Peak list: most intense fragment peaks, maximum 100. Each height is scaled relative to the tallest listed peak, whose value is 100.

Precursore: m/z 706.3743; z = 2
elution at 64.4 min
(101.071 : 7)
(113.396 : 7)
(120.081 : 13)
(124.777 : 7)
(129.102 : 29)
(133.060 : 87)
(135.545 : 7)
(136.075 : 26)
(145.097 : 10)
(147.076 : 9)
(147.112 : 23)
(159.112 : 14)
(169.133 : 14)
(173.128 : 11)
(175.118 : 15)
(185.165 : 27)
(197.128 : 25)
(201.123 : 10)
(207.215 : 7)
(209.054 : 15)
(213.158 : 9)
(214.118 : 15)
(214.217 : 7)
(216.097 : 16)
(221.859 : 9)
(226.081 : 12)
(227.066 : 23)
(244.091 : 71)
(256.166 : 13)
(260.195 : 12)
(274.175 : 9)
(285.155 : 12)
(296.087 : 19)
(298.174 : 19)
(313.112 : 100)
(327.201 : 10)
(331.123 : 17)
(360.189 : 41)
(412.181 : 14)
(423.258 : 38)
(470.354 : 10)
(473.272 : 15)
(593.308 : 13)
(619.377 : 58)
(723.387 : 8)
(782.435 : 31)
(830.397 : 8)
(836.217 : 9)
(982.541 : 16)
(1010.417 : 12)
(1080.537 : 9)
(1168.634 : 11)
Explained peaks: y1 (147.112), y2 (260.195), y3 (423.258), y5 (619.377), y6 (782.435), b2 (244.091), b3 (331.123), y1-H2O (129.102), b2-H2O (226.081), b2-NH3 (227.066), b3-H2O (313.112), b4-H2O (412.181), a2 (216.097), int. PV-CO (169.133), int. VT-CO (173.128), int. PV (197.128), int. VT (201.123), int. VYP (360.189), int. PVYL (473.272), imm(Q) (101.071), imm(Y) (136.075)
Best candidate: DQSVTVYPVYLK, almost certain, 99%
PTMs: none | Chemical formula: C66H102N14O20 | Monoisotopic mass: 1410.7395 Da | Mass error: -3.8 ppm | Residues whose order the peaks leave open: D1-Q2, V4-V6, P8-V9

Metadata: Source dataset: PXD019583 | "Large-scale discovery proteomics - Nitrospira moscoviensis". The analysed material came from Nitrospira moscoviensis. Experimental condition: run type: fraction series; strain: M-1; genome: NZ_CP011801.1; material: cells; medium: NOB mineral salts medium with nitrite; setting: membrane bioreactor, steady state; extract: soluble protein fraction, high pH reversed-phase fractionated; fraction: high pH fraction 3. Digestion protease: trypsin. The measurements were made on Q Exactive.